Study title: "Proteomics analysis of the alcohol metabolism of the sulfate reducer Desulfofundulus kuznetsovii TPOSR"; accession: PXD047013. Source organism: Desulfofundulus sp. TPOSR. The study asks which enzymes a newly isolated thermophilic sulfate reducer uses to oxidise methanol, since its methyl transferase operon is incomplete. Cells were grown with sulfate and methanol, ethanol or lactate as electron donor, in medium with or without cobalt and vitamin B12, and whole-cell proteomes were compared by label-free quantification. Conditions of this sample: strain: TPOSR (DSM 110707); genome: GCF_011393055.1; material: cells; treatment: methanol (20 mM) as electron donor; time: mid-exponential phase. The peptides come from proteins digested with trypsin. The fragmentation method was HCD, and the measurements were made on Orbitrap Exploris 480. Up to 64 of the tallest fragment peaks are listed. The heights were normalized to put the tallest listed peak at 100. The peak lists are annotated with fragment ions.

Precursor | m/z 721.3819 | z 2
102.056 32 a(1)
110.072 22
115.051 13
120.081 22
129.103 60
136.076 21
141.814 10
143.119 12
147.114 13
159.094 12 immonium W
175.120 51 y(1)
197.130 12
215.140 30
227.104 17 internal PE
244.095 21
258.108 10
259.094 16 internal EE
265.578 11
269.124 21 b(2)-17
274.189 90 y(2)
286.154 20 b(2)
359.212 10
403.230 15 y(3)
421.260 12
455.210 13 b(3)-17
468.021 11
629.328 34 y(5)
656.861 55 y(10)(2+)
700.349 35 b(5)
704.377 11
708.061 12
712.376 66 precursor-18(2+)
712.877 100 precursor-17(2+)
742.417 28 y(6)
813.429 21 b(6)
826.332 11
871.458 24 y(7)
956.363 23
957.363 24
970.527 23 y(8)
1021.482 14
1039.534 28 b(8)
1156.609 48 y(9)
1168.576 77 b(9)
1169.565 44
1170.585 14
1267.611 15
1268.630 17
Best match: ERWVEIPEEVR, 99%
PTMs: none
Calculated mass: 1440.7361 Da
Precursor mass error: +9.1 ppm
Backbone bonds with an ion: 9 of 10
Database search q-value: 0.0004
Precursor neutral mass: 1440.749 Da